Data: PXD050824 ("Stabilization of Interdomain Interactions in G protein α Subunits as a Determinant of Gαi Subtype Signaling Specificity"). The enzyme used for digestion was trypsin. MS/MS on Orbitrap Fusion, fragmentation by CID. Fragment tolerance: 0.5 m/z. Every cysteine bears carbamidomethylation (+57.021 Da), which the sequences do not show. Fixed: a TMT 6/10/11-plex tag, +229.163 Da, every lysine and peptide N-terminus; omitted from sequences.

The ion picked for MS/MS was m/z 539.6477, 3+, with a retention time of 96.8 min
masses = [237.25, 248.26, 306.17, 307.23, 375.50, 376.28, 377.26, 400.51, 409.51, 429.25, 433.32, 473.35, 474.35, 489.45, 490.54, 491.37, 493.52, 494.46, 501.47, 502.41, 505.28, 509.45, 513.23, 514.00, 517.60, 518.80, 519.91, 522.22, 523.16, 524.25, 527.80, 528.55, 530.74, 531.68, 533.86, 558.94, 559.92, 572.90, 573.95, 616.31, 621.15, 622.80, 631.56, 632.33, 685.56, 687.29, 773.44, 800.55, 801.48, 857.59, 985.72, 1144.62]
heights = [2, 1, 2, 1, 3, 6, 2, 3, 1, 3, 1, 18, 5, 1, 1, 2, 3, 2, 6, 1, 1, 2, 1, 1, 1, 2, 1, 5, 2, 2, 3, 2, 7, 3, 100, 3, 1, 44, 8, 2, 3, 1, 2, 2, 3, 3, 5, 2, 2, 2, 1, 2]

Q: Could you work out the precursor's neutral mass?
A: 1615.921 Da, which is the difference m/z − 1.00728 multiplied by 3.

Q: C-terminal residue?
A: K, that is, lysine.

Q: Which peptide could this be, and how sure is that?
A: ETGGILGEGTPK (0.99)

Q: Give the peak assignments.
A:
- y1, 376.28
- y2, 473.35
- y2(2+), 237.25
- y4, 631.56
- b5, 687.29
- b6, 800.55
- b7, 857.59
- b7(2+), 429.25
- b10, 1144.62
- b10(2+), 572.90
- p-18(3+), 533.86
- y1 isotope, 377.26
- y2 isotope, 474.35
- b6 isotope, 801.48